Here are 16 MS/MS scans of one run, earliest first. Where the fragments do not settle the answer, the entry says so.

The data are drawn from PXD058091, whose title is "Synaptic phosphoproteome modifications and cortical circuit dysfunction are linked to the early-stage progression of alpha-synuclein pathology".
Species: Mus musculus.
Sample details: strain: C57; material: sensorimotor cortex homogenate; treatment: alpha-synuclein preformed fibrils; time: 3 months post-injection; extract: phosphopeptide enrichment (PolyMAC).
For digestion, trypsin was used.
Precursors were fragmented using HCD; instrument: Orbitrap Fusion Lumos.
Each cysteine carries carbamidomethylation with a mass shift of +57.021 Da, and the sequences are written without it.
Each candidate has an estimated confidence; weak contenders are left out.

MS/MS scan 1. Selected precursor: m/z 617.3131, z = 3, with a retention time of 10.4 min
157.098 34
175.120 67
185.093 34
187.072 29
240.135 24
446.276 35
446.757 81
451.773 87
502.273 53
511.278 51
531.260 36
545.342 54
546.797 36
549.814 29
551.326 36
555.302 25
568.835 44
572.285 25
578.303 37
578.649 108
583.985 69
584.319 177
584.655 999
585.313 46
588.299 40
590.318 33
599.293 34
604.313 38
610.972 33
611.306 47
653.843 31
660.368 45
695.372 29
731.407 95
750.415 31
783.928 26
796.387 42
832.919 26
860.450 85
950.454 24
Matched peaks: 175.12 [y1] | 187.07 [internal-AD] | 446.28 [y4] | 446.76 [b8-H3PO4²⁺] | 511.28 [b9-H3PO4²⁺] | 545.34 [y5] | 546.80 [b10-H3PO4²⁺] | 584.66 [prec-H3PO4³⁺] | 604.31 [b11-H3PO4²⁺] | 611.31 [prec-H2O³⁺] | 653.84 [b12-H3PO4²⁺] | 660.37 [y6] | 731.41 [y7] | 860.45 [y8]
Putative IDs:
#1 RPS(+79.97)PKESKEADVATVR 65%
#2 RPSPKES(+79.97)KEADVATVR 25%
Same sequence; the site is what is uncertain.
Protein: Secretogranin-1 (Chgb, P16014) | Protein's organism: Mus musculus

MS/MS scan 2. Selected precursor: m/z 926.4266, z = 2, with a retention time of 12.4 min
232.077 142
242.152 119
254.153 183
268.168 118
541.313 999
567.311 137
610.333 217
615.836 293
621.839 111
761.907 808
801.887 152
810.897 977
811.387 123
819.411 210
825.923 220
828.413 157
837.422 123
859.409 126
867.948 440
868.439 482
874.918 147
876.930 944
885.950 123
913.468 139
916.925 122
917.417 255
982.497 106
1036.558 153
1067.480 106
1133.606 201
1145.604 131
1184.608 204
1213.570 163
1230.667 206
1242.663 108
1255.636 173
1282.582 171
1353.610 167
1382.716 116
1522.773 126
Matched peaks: 232.08 [b2] | 242.15 [internal-GLA] | 268.17 [internal-PGL] | 541.31 [y5] | 610.33 [y6-H3PO4] | 761.91 [y17-H3PO4²⁺] | 801.89 [y17-H2O²⁺] | 810.90 [y17²⁺] | 917.42 [prec-H2O²⁺] | 1067.48 [y10] | 1184.61 [y13-H3PO4] | 1213.57 [b14-H3PO4] | 1255.64 [y14-H3PO4] | 1282.58 [y13] | 1353.61 [y14] | 1522.77 [y17-H3PO4]
Putative IDs:
#1 ACPGLAGSASGSKS(+79.97)PPATR 85%
Precursor mass error: +2.2 ppm | Protein: Protein capicua homolog (Cic, Q924A2) | Protein's organism: Mus musculus | Stretches of unproven order: A1-C2, P3-L5, G7-A9, S10-S14, P15-R19

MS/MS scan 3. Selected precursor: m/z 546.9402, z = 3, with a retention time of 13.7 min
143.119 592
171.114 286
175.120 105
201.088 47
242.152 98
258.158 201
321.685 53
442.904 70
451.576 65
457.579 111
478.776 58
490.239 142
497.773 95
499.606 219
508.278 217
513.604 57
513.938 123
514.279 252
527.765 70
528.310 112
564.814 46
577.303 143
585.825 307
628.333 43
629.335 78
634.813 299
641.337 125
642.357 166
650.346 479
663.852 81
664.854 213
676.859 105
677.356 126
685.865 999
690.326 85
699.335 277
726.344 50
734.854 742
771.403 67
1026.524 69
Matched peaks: 143.12 [a2] | 171.11 [b2] | 175.12 [y1] | 201.09 [internal-AE] | 242.15 [b3] | 258.16 [y4²⁺] | 478.78 [y8-H3PO4²⁺] | 490.24 [y12³⁺] | 514.28 [prec-H3PO4³⁺] | 527.77 [y8²⁺] | 528.31 [y9-H3PO4²⁺] | 577.30 [y9²⁺] | 585.83 [y10-H3PO4²⁺] | 634.81 [y10²⁺] | 650.35 [y11-H3PO4²⁺] | 685.87 [y12-H3PO4²⁺] | 690.33 [y11-H2O²⁺] | 699.34 [y11²⁺] | 726.34 [y12-NH3²⁺] | 734.85 [y12²⁺] | 1026.52 [b10-H3PO4]
Putative IDs:
#1 GLAEDVTRTT(+79.97)PSRR 55%
#2 GLAEDVTRT(+79.97)TPSRR 20%
#3 GLAEDVT(+79.97)RTTPSRR 20%
#4 GLAEDVTRTTPS(+79.97)RR 5%
Same sequence; the site is what is uncertain.
Protein: Paralemmin-1 (Palm, Q9Z0P4) | Protein's organism: Mus musculus

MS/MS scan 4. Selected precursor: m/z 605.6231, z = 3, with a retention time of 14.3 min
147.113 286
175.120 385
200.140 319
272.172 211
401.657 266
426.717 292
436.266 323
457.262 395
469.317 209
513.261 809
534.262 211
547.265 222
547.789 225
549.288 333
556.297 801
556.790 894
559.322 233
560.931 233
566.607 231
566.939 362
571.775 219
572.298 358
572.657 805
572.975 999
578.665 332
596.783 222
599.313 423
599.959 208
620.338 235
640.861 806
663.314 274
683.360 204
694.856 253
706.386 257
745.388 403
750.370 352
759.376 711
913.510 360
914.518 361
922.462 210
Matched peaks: 147.11 [y1] | 200.14 [b2] | 694.86 [y13-H3PO4²⁺] | 759.38 [y14-H3PO4²⁺]
Putative IDs:
#1 AKESDLSDTLS(+79.97)PSKEK 45%
#2 VEFPRT(+79.97)YGGRGGWPR 10%
#3 AKESDLSDTLSPS(+79.97)KEK 5%

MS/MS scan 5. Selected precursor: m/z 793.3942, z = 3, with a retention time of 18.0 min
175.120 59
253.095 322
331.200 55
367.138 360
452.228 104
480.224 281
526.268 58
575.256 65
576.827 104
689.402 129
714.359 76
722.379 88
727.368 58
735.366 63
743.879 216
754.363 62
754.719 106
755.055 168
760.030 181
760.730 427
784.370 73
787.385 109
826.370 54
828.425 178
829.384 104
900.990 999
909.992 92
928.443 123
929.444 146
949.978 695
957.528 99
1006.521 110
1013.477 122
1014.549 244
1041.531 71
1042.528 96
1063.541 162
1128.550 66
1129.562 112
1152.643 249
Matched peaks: 175.12 [y1] | 253.10 [b2] | 367.14 [b3] | 452.23 [a4] | 480.22 [b4] | 576.83 [y10²⁺] | 689.40 [y12²⁺] | 755.06 [y19³⁺] | 760.73 [prec-H3PO4³⁺] | 787.39 [prec-H2O³⁺] | 828.43 [y7] | 900.99 [y16-H3PO4²⁺] | 949.98 [y16²⁺] | 957.53 [y17-H3PO4²⁺] | 1006.52 [y17²⁺] | 1014.55 [y18-H3PO4²⁺] | 1063.54 [y18²⁺] | 1128.55 [b10-H3PO4] | 1152.64 [y10]
Putative IDs:
#1 DHNIPQES(+79.97)PKPVKPQGELER 90%
Precursor mass error: +7.6 ppm | Protein: Myosin-10 (Myh10, Q5SV64) | Protein's organism: Mus musculus | Stretches of unproven order: P5-S8, P9-K10, P11-K13, P14-E19

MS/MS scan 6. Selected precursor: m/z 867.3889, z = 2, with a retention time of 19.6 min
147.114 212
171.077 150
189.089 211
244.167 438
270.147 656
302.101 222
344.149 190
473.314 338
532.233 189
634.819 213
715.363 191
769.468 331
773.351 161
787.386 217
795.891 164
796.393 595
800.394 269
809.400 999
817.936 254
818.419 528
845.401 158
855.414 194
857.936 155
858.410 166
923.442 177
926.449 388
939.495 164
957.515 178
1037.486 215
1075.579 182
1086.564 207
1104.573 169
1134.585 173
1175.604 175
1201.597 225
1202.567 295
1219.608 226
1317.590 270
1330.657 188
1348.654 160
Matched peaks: 147.11 [y1] | 171.08 [b2-H2O] | 189.09 [b2] | 270.15 [b3-H2O] | 344.15 [internal-VED] | 473.31 [y4] | 532.23 [b5] | 773.35 [y13²⁺] | 818.42 [prec-H3PO4²⁺] | 855.41 [y7] | 926.45 [y8] | 957.52 [y9-H3PO4] | 1037.49 [y9-H2O] | 1104.57 [y10-H3PO4] | 1202.57 [y10] | 1219.61 [y11-H3PO4] | 1317.59 [y11] | 1348.65 [y12-H3PO4]
Putative IDs:
#1 STVEDFEANTS(+79.97)PTKK 90%
#2 STVEDFEANT(+79.97)SPTKK 5%
Same sequence; the site is what is uncertain.
Precursor mass error: +4.4 ppm | Protein: Protein FAM171B (Fam171b, Q14CH0) | Protein's organism: Mus musculus | Stretches of unproven order: S1-T2, V3-E4, F6-E7, N9-S11, P12-K14

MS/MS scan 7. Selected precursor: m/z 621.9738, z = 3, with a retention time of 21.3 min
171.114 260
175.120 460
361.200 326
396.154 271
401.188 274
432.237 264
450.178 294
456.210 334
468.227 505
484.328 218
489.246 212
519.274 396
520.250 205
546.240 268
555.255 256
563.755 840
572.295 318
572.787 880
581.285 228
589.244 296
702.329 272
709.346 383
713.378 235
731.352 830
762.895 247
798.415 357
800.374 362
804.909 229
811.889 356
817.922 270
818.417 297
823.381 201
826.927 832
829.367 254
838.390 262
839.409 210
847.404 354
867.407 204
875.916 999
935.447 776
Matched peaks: 171.11 [b2] | 175.12 [y1] | 484.33 [y4] | 489.25 [y8²⁺] | 762.90 [y14-H3PO4²⁺] | 798.42 [y15-H3PO4²⁺] | 811.89 [y14²⁺] | 826.93 [y16-H3PO4²⁺] | 838.39 [y15-H2O²⁺] | 847.40 [y15²⁺] | 867.41 [y16-NH3²⁺] | 875.92 [y16²⁺]
Putative IDs:
#1 IGASSERDAPQTS(+79.97)PVLR 80%
#2 IGASSERDAPQT(+79.97)SPVLR 10%
Same sequence; the site is what is uncertain.
Protein: RIKEN cDNA 2900026A02 gene (2900026A02Rik, A0A1B0GR85) | Protein's organism: Mus musculus

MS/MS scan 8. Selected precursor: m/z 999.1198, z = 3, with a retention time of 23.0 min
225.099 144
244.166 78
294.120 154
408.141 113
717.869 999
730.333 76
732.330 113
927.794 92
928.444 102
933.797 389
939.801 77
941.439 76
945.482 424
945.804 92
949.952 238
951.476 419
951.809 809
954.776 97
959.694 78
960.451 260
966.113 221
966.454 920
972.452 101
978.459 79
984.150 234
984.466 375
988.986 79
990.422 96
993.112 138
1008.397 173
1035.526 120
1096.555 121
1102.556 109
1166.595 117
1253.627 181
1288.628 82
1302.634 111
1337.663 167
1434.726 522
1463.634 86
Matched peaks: 225.10 [b2] | 294.12 [b3-H3PO4] | 717.87 [y12²⁺] | 730.33 [b7-H3PO4] | 732.33 [b13-H3PO4²⁺] | 945.48 [y16²⁺] | 966.45 [prec-H3PO4³⁺] | 993.11 [prec-H2O³⁺] | 1008.40 [b9-H3PO4] | 1035.53 [y18-H3PO4²⁺] | 1253.63 [y22-H3PO4²⁺] | 1302.63 [y22²⁺] | 1337.66 [y11] | 1434.73 [y12] | 1463.63 [b13-H3PO4]
Putative IDs:
#1 SHS(+79.97)PTHTPT(+79.97)PETKPPTEDELHQQIK 75%
#2 S(+79.97)HSPTHTPT(+79.97)PETKPPTEDELHQQIK 5%
Same sequence; the site is what is uncertain.

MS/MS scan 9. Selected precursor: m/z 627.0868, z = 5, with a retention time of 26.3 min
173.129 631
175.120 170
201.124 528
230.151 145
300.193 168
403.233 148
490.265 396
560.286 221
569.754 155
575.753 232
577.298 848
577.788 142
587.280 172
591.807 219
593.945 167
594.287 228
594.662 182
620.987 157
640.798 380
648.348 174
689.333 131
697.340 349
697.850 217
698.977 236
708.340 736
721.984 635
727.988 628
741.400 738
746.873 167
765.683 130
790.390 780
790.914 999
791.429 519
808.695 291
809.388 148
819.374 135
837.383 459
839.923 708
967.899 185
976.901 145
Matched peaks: 175.12 [y1] | 230.15 [b2] | 403.23 [y3] | 490.27 [y4] | 577.30 [y5] | 698.98 [b21³⁺] | 708.34 [y6] | 727.99 [b22³⁺] | 765.68 [b23³⁺] | 808.70 [b24³⁺] | 819.37 [y7-H2O] | 837.38 [y7]
Putative IDs:
#1 KTPEGRAS(+79.97)PALGSGHHDGSGDSLEMSSLDR 70%
#2 KTPEGRASPALGSGHHDGSGDS(+79.97)LEMSSLDR 5%
#3 KTPEGRASPALGS(+79.97)GHHDGSGDSLEMSSLDR 5%
#4 KTPEGRASPALGSGHHDGS(+79.97)GDSLEMSSLDR 5%
Same sequence; the site is what is uncertain.

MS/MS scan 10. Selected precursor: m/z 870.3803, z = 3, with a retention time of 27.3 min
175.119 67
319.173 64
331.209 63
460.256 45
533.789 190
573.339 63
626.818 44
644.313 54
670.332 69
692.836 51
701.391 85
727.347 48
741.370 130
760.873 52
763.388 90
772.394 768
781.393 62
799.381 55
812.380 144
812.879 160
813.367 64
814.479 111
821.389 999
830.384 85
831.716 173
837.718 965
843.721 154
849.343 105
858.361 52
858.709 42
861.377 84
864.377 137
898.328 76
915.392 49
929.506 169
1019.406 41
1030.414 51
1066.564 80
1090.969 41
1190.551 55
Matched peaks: 175.12 [y1] | 331.21 [y3] | 460.26 [y4] | 533.79 [y9²⁺] | 573.34 [y5] | 626.82 [y11²⁺] | 670.33 [y12²⁺] | 701.39 [y6] | 741.37 [y14²⁺] | 814.48 [y7] | 837.72 [prec-H3PO4³⁺] | 849.34 [b17-H3PO4²⁺] | 864.38 [prec-H2O³⁺] | 898.33 [b8] | 929.51 [y8] | 1030.41 [b10-H3PO4] | 1066.56 [y9] | 1090.97 [b21-H3PO4²⁺]
Putative IDs:
#1 TGES(+79.97)ARSEDDAASGEHDIQIEGVR 45%
#2 T(+79.97)GESARSEDDAASGEHDIQIEGVR 35%
#3 TGESARS(+79.97)EDDAASGEHDIQIEGVR 20%
Same sequence; the site is what is uncertain.
Protein: Synaptic vesicle 2-related protein (Svop, Q8BFT9) | Protein's organism: Mus musculus

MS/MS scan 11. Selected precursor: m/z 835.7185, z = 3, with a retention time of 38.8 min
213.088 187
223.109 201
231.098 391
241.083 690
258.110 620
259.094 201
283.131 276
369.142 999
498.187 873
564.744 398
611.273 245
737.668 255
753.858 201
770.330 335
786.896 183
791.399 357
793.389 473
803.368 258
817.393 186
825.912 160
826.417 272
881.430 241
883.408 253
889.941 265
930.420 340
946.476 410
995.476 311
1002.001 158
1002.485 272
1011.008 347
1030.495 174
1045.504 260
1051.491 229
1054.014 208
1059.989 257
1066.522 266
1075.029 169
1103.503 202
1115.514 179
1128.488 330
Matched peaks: 231.10 [a2] | 241.08 [b2-H2O] | 258.11 [internal-EQ] | 259.09 [b2] | 283.13 [y2] | 369.14 [b3-H2O] | 498.19 [b4-H2O] | 611.27 [b5-H2O] | 817.39 [y13²⁺] | 825.91 [y14-H3PO4²⁺] | 826.42 [y14-H3PO4²⁺+i] | 889.94 [y15-H3PO4²⁺] | 930.42 [y15-NH3²⁺] | 946.48 [y16-H3PO4²⁺] | 995.48 [y16²⁺] | 1011.01 [y17-H3PO4²⁺] | 1059.99 [y17²⁺] | 1075.03 [y18-H3PO4²⁺] | 1103.50 [b18-NH3²⁺] | 1115.51 [y18-NH3²⁺]
Putative IDs:
#1 EEQELQDIQSRSKEQLNS(+79.97)YT 55%
#2 EEQELQDIQSRS(+79.97)KEQLNSYT 20%
#3 EEQELQDIQS(+79.97)RSKEQLNSYT 15%
Same sequence; the site is what is uncertain.
Protein: Neuronal membrane glycoprotein M6-b (Gpm6b, P35803) | Protein's organism: Mus musculus

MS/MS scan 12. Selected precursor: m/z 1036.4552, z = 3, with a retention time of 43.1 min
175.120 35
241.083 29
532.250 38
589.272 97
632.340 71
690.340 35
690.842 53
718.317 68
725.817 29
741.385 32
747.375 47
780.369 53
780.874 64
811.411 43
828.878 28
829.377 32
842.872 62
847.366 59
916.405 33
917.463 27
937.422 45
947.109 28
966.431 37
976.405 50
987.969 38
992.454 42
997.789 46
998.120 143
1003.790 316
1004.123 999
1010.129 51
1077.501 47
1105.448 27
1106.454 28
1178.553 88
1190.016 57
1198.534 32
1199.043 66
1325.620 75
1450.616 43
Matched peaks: 175.12 [y1] | 632.34 [y5] | 725.82 [b13-H3PO4²⁺] | 747.38 [y6] | 780.37 [y13²⁺] | 780.87 [y13²⁺+i] | 842.87 [b15-H3PO4²⁺] | 916.41 [b16-H3PO4²⁺] | 917.46 [y8] | 1003.79 [prec-H3PO4³⁺] | 1004.12 [prec-H3PO4³⁺+i] | 1077.50 [y9] | 1178.55 [y10] | 1190.02 [y19-NH3²⁺] | 1198.53 [y19²⁺] | 1199.04 [y19²⁺+i] | 1325.62 [y11] | 1450.62 [b13-H3PO4]
Putative IDs:
#1 IS(+79.97)TASGDGRHYCYPHFTCAVDTENIR 40%
#2 ISTAS(+79.97)GDGRHYCYPHFTCAVDTENIR 30%
#3 IST(+79.97)ASGDGRHYCYPHFTCAVDTENIR 15%
Same sequence; the site is what is uncertain.
Protein: Guanine nucleotide-binding protein G(s) subunit alpha isoforms XLas (Gnas, Q6R0H7) | Protein's organism: Mus musculus

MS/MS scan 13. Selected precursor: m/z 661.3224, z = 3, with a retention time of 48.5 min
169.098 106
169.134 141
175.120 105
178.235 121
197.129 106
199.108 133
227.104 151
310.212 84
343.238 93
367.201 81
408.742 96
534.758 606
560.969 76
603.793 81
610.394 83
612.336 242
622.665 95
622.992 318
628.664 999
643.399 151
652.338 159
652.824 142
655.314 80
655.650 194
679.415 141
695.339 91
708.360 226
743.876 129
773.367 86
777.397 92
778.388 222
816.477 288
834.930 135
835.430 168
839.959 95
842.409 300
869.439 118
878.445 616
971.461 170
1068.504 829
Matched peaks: 169.10 [internal-AP] | 175.12 [y1] | 199.11 [b2-NH3] | 227.10 [internal-PE] | 408.74 [b8-H3PO4²⁺] | 534.76 [y8²⁺] | 628.66 [prec-H3PO4³⁺] | 655.31 [prec-H2O³⁺] | 655.65 [prec-NH3³⁺] | 679.42 [b7-H3PO4] | 695.34 [y5] | 708.36 [y11²⁺] | 743.88 [y12²⁺] | 773.37 [b13²⁺] | 777.40 [b7] | 778.39 [y13-H3PO4²⁺] | 816.48 [b8-H3PO4] | 834.93 [y14-H3PO4²⁺] | 835.43 [y14-H3PO4²⁺+i] | 842.41 [y6] | 878.45 [y15-H3PO4²⁺] | 971.46 [y7] | 1068.50 [y8]
Putative IDs:
#1 KSLS(+79.97)APLHPEFEEVYR 98%
Precursor mass error: +5.4 ppm | Protein: Coiled-coil domain-containing protein 92 (Ccdc92, Q8VDN4) | Protein's organism: Mus musculus | Stretches of unproven order: K1-S4, P6-L7, V14-Y15

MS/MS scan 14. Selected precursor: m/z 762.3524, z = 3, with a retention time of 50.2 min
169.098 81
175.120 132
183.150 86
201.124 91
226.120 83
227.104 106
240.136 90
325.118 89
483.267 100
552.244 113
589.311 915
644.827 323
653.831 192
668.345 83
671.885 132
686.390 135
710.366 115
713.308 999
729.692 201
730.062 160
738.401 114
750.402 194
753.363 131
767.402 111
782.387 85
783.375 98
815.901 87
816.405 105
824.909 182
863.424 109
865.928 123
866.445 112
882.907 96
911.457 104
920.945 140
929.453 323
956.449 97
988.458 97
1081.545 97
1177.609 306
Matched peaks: 175.12 [y1] | 201.12 [internal-SL] | 227.10 [internal-EP] | 483.27 [y9²⁺] | 589.31 [y11²⁺] | 644.83 [y12-H2O²⁺] | 653.83 [y12²⁺] | 710.37 [y13²⁺] | 729.69 [prec-H3PO4³⁺] | 738.40 [y7] | 767.40 [y14²⁺] | 815.90 [y15-H2O²⁺] | 816.41 [y15-NH3²⁺] | 824.91 [y15²⁺] | 866.45 [y8] | 1177.61 [y11]
Putative IDs:
#1 (-17.03)-QSLS(+79.97)SADNLEPDVQGHQVAAR 40%
#2 (-17.03)-QSLSS(+79.97)ADNLEPDVQGHQVAAR 25%
#3 (-17.03)-QS(+79.97)LSSADNLEPDVQGHQVAAR 20%
Same sequence; the site is what is uncertain.
Protein: Brefeldin A-inhibited guanine nucleotide-exchange protein 2 (Arfgef2, A2A5R2) | Protein's organism: Mus musculus

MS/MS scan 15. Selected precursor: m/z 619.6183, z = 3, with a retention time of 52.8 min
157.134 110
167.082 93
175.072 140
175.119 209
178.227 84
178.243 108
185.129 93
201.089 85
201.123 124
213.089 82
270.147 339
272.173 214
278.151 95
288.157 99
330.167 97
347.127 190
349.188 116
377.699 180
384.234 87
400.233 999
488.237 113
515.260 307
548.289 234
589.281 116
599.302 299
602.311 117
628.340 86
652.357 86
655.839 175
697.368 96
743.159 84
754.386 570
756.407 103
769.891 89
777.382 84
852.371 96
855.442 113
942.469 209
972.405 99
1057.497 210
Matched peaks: 157.13 [internal-LA-CO] | 175.07 [b2] | 175.12 [y1] | 185.13 [internal-LA] | 201.09 [internal-AE] | 201.12 [internal-SL] | 213.09 [internal-DP] | 270.15 [b3-H2O] | 288.16 [b3] | 330.17 [internal-TLD] | 349.19 [y6-H3PO4²⁺] | 377.70 [y7-H3PO4²⁺] | 400.23 [y3] | 488.24 [b5] | 515.26 [y4] | 589.28 [b6] | 628.34 [y5] | 697.37 [y6-H3PO4] | 754.39 [y7-H3PO4] | 852.37 [y7] | 855.44 [y8-H3PO4] | 942.47 [y9-H3PO4] | 1057.50 [y10-H3PO4]
Putative IDs:
#1 SSLAETLDSTGS(+79.97)LDPQR 99%
Precursor mass error: +7.0 ppm | Protein: Solute carrier family 23 member 2 (Slc23a2, Q9EPR4) | Protein's organism: Mus musculus | Stretches of unproven order: A4-E5, L7-T10, G11-S12, P15-Q16

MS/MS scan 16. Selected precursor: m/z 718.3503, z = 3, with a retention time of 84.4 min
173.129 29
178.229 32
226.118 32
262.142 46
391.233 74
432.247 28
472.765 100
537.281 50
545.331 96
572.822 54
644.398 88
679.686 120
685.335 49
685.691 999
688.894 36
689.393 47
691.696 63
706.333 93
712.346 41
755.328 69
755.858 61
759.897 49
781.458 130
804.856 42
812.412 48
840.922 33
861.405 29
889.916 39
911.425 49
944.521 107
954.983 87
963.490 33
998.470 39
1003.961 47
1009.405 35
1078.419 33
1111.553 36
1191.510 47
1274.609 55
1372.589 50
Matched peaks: 226.12 [b4-NH3²⁺] | 262.14 [y2] | 391.23 [y7²⁺] | 432.25 [y4] | 472.77 [y8²⁺] | 537.28 [b5-H3PO4] | 545.33 [y5] | 572.82 [y10²⁺] | 644.40 [y6] | 685.69 [prec-H3PO4³⁺] | 706.33 [b13-H3PO4²⁺] | 712.35 [prec-H2O³⁺] | 755.33 [b13²⁺] | 755.86 [b14-H3PO4²⁺] | 759.90 [y14²⁺] | 781.46 [y7] | 804.86 [b14²⁺] | 812.41 [b15-H3PO4²⁺] | 840.92 [b16-H3PO4²⁺] | 861.41 [b15²⁺] | 889.92 [b16²⁺] | 911.43 [b9-H3PO4] | 944.52 [y8] | 954.98 [b18-H3PO4²⁺] | 998.47 [b10-H3PO4] | 1003.96 [b18²⁺] | 1009.41 [b9] | 1078.42 [b10-H2O] | 1111.55 [b11-H3PO4] | 1191.51 [b11-H2O] | 1274.61 [b12-H3PO4] | 1372.59 [b12]
Putative IDs:
#1 (-17.03)-QRSLS(+79.97)TSGESLYHVLGLDK 60%
#2 (-17.03)-QRS(+79.97)LSTSGESLYHVLGLDK 35%
Same sequence; the site is what is uncertain.
Protein: DnaJ homolog subfamily C member 5 (Dnajc5, P60904) | Protein's organism: Mus musculus